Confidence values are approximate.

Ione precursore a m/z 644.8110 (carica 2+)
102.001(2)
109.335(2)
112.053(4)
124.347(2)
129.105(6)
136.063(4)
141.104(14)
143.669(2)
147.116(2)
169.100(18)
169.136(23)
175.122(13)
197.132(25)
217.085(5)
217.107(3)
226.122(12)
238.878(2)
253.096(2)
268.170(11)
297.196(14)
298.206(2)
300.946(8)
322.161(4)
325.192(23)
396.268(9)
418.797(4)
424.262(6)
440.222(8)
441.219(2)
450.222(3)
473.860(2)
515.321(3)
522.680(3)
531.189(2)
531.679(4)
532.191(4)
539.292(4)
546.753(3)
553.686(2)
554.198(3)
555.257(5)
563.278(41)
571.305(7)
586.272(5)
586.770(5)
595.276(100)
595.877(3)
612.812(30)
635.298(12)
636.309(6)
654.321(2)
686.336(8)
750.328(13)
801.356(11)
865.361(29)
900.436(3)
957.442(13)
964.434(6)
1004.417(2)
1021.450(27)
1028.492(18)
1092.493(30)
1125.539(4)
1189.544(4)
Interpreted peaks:
141.104	int(PA-CO)
169.100	int(PA)
169.136	a2
175.122	y1
197.132	b2
226.122	int(PAG)
268.170	b3
297.196	a4
322.161	y2
325.192	b4
396.268	a5
424.262	b5
440.222	int(PAGVD)
450.222	y3
539.292	b6
546.753	y10^2+
563.278	y11-CH4SO^2+
571.305	y5-CH4SO
586.272	y11-H2O^2+
586.770	y11-NH3^2+
595.276	y11^2+
612.812	prec-CH4SO^2+
635.298	y5
636.309	b7-H2O
654.321	b7
686.336	y6-CH4SO
750.328	y6
801.356	y7-CH4SO
865.361	y7
900.436	y8-CH4SO
964.434	y8
1004.417	y9-NH3
1021.450	y9
1028.492	y10-CH4SO
1092.493	y10
1125.539	y11-CH4SO
1189.544	y11
Suggested sequence: VPAGVDDGQQM(ox)R (prob. 0.99)
Modified residues: oxidation on M11; Molecular formula: C51H85N17O20S; Calculated monoisotopic mass: 1287.5877 Da; Mass error: +15.3 ppm; Bond coverage: 10 of 11; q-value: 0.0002; Observed mass: 1287.607 Da; Order not fixed by the main ion series: G8-Q9

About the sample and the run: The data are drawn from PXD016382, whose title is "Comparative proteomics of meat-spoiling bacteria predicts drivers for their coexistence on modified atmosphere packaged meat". Sample details: material: bacterial cells; medium: meat simulation medium; time: exponential growth phase. The proteins had been digested by trypsin. Instrument and fragmentation method: Q Exactive HF-X, HCD.